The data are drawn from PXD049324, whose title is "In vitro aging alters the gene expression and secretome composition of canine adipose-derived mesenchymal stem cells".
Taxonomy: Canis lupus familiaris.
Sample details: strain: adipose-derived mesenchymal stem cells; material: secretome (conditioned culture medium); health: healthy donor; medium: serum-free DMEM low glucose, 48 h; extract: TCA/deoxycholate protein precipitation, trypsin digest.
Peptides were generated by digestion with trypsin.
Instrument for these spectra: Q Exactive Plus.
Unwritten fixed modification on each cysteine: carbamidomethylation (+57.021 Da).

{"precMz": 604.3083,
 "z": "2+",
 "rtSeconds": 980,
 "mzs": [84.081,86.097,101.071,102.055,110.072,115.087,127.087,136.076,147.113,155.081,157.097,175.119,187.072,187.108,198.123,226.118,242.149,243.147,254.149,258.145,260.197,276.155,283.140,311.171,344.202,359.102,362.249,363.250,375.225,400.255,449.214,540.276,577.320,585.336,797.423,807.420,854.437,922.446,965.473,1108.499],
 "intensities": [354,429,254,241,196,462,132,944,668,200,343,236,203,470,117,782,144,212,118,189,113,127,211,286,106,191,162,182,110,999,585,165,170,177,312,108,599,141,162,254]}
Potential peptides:
1. AGPQGPDGQPGVK (confident, 99%)
Precursor error: +2.3 ppm; Intensity explained: 41%; Bonds covered: 7 of 12; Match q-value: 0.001; Protein: Collagen type V alpha 2 chain (COL5A2, A0A8C0N620); Position in protein: 848-860; Neutral mass: 1206.602 Da
Peaks accounted for:
400.255 y4
226.118 b3
147.113 y1
854.437 y9
84.081 immonium K-NH3
797.423 y8
101.071 a2
283.140 GPQ internal
585.336 y6
540.276 y11++
965.473 y10-NH3
254.149 PGV internal
198.123 a3